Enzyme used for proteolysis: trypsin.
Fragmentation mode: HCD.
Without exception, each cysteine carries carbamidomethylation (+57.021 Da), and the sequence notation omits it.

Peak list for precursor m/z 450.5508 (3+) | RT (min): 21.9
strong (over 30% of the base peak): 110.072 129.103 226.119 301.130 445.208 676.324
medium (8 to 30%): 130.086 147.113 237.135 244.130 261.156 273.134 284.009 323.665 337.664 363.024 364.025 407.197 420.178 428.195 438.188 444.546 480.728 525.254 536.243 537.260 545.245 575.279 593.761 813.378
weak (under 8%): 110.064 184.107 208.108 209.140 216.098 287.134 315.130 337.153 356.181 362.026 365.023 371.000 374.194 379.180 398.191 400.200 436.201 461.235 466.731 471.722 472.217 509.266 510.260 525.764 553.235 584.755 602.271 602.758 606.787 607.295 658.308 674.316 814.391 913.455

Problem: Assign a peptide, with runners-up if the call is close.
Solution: HYHVHTNAENK
Confidence: near certain, 99%
Close rivals: none close

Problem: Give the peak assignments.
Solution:
147.113  y1
261.156  y2
461.235  y4
575.279  y5
676.324  y6
813.378  y7
407.197  y7²⁺
525.254  y9²⁺
606.787  y10²⁺
301.130  b2
438.188  b3
537.260  b4
674.316  b5
337.664  b5²⁺
445.208  b7²⁺
480.728  b8²⁺
545.245  b9²⁺
602.271  b10²⁺
129.103  y1-H2O
130.086  y1-NH3
244.130  y2-NH3
658.308  y6-H2O
398.191  y7-H2O²⁺
420.178  b3-H2O
379.180  b6-H2O²⁺
436.201  b7-H2O²⁺
471.722  b8-H2O²⁺
472.217  b8-NH3²⁺
536.243  b9-H2O²⁺
593.761  b10-NH3²⁺
273.134  a2
509.266  a4
444.546  parent-H2O³⁺
209.140  int HV-CO
216.098  int TN
237.135  int HV
287.134  int TNA
315.130  int NAE
374.194  int HVH
400.200  int YHV
110.072  imm(H)

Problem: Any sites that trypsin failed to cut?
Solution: Count: 0.

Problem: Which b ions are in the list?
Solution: b2, b3, b4, b5, b7, b8, b9 and b10.

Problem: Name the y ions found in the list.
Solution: y1, y2, y4, y5, y6, y7, y9 and y10.

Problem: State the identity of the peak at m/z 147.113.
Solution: The peak at m/z 147.113 is assigned to y1, which represents the last residue (K), charge 1+.